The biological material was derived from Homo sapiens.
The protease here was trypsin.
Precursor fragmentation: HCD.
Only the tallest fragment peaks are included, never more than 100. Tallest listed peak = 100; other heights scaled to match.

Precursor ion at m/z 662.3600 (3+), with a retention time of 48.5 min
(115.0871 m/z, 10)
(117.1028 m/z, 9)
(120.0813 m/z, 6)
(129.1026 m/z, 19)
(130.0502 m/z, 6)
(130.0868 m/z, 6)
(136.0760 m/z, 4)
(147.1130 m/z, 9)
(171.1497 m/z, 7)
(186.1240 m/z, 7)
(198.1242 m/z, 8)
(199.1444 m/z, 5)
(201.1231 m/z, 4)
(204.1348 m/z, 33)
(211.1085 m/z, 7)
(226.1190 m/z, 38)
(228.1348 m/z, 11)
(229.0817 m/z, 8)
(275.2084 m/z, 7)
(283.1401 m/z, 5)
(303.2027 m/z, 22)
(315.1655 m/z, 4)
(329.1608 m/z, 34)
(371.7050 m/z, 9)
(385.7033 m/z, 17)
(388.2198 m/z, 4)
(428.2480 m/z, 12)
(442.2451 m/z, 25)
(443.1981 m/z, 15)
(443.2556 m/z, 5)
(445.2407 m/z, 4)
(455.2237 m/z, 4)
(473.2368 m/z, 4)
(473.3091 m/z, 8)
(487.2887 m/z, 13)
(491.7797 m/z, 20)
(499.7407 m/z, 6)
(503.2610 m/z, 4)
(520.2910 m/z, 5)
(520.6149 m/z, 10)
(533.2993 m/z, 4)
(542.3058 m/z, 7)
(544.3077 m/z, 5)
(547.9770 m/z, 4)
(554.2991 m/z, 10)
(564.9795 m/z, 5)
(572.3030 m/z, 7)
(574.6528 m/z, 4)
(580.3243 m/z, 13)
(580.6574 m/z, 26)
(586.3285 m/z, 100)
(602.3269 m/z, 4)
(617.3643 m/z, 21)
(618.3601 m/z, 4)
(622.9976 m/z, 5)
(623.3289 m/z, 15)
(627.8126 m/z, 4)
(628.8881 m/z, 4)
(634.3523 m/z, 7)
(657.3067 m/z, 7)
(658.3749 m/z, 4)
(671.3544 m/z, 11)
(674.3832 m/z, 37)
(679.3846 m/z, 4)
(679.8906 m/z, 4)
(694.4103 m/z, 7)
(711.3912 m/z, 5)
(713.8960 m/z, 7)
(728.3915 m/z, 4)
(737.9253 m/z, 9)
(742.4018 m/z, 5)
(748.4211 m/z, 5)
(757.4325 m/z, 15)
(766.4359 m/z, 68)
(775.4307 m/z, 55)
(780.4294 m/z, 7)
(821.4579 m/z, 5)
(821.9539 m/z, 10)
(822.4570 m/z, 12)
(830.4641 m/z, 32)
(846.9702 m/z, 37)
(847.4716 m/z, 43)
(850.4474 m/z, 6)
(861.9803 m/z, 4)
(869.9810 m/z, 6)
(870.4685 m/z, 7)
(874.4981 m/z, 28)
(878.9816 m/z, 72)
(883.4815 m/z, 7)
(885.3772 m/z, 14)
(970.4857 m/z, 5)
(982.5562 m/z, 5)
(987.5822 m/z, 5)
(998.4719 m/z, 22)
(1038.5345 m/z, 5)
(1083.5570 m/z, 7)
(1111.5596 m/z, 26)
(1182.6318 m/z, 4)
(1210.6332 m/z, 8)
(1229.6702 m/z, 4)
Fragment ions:
y1 147.1130
y2 204.1348
y3 303.2027
y5 473.3091
y7 617.3643
y8 674.3832
y9 775.4307
y9++ 388.2198
y10 874.4981
y11 987.5822
y13++ 628.8881
y14++ 694.4103
y15++ 737.9253
y16++ 766.4359
y17++ 830.4641
y18+++ 586.3285
b2 229.0817
b8++ 443.1981
b9 998.4719
b9++ 499.7407
b10 1111.5596
b11 1210.6332
y1-H2O 129.1026
y1-NH3 130.0868
y2-H2O 186.1240
y17-H2O++ 821.4579
y17-NH3++ 821.9539
y18-H2O++ 869.9810
a10 1083.5570
a11 1182.6318
int(PQ-CO) 198.1242
int(VT) 201.1231
int(PQ) 226.1190
int(PQG) 283.1401
int(VTGG) 315.1655
y17-NH3++ isotope 822.4570
Best hit: (ac)-GEPQGSMRILVTGGSGLVGK
ID confidence: fairly high
Could also be: none
Modified residues: acetylation on the N-terminus
Molecular formula: C84H145N25O28S
Precursor mass error: +8.6 ppm
Matched intensity: 50%
Backbone bonds with an ion: 16 of 19
Protein match: GDP-L-fucose synthase (GFUS, Q13630)
Residues: 2-21
Organism: Homo sapiens
Precursor neutral mass: 1984.058 Da
Order taken from the database: G1-E2, G14-S15, G16-L17